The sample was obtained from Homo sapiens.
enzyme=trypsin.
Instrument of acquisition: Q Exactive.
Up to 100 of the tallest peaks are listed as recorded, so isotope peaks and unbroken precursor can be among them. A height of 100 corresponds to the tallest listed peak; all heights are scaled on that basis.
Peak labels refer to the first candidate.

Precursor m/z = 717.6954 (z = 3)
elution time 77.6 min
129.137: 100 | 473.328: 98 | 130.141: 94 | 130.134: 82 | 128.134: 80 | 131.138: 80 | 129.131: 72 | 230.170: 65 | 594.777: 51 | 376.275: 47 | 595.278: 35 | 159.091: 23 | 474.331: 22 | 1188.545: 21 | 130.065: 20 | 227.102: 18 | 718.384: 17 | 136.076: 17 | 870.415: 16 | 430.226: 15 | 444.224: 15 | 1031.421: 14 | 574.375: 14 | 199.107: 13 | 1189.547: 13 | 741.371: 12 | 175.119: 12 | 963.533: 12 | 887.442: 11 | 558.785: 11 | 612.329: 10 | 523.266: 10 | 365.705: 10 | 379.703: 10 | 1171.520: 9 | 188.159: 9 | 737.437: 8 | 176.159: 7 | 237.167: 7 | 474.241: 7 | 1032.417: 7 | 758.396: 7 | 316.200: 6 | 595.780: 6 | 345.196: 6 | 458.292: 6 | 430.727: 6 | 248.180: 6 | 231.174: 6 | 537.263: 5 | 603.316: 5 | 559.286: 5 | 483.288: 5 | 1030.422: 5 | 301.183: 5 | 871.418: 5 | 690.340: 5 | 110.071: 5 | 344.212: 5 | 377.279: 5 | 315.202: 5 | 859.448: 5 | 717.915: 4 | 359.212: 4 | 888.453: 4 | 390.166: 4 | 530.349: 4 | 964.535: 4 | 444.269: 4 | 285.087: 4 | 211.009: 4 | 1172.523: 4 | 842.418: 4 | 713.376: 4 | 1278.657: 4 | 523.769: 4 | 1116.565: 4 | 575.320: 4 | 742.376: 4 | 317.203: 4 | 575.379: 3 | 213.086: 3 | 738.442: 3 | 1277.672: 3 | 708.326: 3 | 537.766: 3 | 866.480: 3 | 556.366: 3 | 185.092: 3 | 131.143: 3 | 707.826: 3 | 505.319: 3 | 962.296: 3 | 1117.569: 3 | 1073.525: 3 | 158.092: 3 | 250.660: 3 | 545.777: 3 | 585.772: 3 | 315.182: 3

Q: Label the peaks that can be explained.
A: 128.13: reporter ion, 129.13: reporter ion, 129.14: reporter ion, 130.13: reporter ion, 130.14: reporter ion, 131.14: reporter ion, 131.14: reporter ion, 136.08: Y immonium, 159.09: W immonium, 185.09: int(DP-CO), 199.11: int(TP), 213.09: int(DP), 227.10: int(PE), 230.17: cleaved tag, 231.17: cleaved tag iso1, 237.17: y2^2+, 250.66: b2^2+, 315.18: b3^2+, 344.21: b1, 376.28: y1, 377.28: y1 iso1, 379.70: b4^2+, 390.17: int(PEY), 444.22: b5^2+, 473.33: y2, 474.33: y2 iso1, 483.29: b2-NH3, 537.26: b6^2+, 537.77: b6^2+ iso1, 556.37: y3-H2O, 574.38: y3, 575.38: y3 iso1, 585.77: b7-H2O^2+, 594.78: b7^2+, 595.28: b7^2+ iso1, 595.78: b7^2+ iso2, 612.33: b3-NH3, 707.83: b9^2+, 708.33: b9^2+ iso1, 737.44: y4, 738.44: y4 iso1, 741.37: b4-NH3, 742.38: b4-NH3 iso1, 758.40: b4, 859.45: a5, 866.48: y5, 870.42: b5-NH3, 871.42: b5-NH3 iso1, 887.44: b5, 888.45: b5 iso1, 963.53: y6, 964.54: y6 iso1, 1073.53: b6, 1171.52: b7-NH3, 1172.52: b7-NH3 iso1, 1188.55: b7, 1189.55: b7 iso1

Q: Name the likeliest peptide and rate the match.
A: (tmt)-NREEEWDPEYTPK(tmt)
Assignment confidence: near certain
Competing matches: none found